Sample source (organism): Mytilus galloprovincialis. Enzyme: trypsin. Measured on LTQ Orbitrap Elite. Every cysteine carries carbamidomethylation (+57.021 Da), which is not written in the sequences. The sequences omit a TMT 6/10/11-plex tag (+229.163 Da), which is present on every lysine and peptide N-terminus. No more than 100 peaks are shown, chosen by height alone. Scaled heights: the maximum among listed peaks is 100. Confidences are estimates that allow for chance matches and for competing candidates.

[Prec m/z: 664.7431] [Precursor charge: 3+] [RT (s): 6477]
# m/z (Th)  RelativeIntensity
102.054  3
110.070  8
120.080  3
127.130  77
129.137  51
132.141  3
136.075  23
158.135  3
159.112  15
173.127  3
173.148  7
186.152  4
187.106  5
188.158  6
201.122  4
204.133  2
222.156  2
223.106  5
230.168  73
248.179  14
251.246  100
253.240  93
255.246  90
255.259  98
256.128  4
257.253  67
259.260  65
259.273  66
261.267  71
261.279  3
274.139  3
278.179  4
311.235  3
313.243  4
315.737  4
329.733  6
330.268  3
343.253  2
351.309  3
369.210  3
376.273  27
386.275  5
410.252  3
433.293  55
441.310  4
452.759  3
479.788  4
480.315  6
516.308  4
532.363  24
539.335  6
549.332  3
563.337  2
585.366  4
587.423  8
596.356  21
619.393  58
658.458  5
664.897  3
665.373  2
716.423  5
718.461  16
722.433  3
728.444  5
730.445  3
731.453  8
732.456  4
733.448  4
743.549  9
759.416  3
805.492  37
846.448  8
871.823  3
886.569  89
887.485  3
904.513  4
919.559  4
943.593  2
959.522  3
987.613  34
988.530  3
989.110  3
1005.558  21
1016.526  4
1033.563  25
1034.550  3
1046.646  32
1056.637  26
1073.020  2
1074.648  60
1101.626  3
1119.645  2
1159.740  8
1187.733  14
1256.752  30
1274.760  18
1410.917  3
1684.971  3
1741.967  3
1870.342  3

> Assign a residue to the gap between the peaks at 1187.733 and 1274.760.
The spacing comes out at 87.027. That corresponds to serine (S), residue mass 87.032.

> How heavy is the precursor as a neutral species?
With 1.00728 as the proton mass, (m/z − 1.00728) × 3 = 1991.207 Da.

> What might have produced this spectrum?
KALDTSISVSVGK (99%)

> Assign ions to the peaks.
376.273 -> y1+, 433.293 -> y2+, 532.363 -> y3+, 619.393 -> y4+, 718.461 -> y5+, 805.492 -> y6+, 587.423 -> b1+, 658.458 -> b2+, 329.733 -> b2++, 386.275 -> b3++, 886.569 -> b4+, 987.613 -> b5+, 1074.648 -> b6+, 1187.733 -> b7+, 1274.760 -> b8+, 1056.637 -> b6-H2O+, 585.366 -> b7-H2O++, 1256.752 -> b8-H2O+, 743.549 -> a3+, 1046.646 -> a6+, 1159.740 -> a7+, 256.128 -> internal-SVS-H2O, 274.139 -> internal-SVS, 230.168 -> cleaved tag, 127.130 -> reporter ion, 129.137 -> reporter ion

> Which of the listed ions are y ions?
y1, y2, y3, y4, y5 and y6.